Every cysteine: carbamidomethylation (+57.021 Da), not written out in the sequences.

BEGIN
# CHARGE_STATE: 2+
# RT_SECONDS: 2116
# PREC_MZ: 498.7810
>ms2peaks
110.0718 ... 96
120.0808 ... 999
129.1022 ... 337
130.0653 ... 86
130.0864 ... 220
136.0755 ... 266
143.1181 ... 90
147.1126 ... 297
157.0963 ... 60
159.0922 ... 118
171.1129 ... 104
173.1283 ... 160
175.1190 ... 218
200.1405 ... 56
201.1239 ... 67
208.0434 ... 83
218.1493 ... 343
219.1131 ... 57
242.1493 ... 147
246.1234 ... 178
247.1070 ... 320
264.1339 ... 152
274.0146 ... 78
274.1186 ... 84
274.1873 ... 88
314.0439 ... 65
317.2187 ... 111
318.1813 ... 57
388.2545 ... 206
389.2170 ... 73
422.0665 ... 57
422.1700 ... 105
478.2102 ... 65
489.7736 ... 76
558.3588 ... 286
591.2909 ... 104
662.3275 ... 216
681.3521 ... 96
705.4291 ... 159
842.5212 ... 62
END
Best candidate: QYFGIAVAK
Confidence: confident
Chemical formula: C48H73N11O12; Precursor mass error: +3.4 ppm; Intensity explained: 72%; Neutral mass: 995.547 Da
Assigned peaks: 147.1126 = y1+, 218.1493 = y2+, 317.2187 = y3+, 388.2545 = y4+, 558.3588 = y6+, 705.4291 = y7+, 129.1022 = y1-H2O+, 130.0864 = y1-NH3+, 200.1405 = y2-H2O+, 201.1239 = y2-NH3+, 274.1186 = b2-H2O+, 422.1700 = b3-NH3+, 478.2102 = b4-H2O+, 591.2909 = b5-H2O+, 662.3275 = b6-H2O+, 264.1339 = a2+, 489.7736 = precursor-H2O++, 143.1181 = internal-GI-CO, 171.1129 = internal-GI, 242.1493 = internal-GIA, 318.1813 = internal-FGI, 389.2170 = internal-FGIA, 120.0808 = Imm-F, 136.0755 = Imm-Y

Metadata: Protein digestion was performed with trypsin. Measured on Q Exactive (HCD).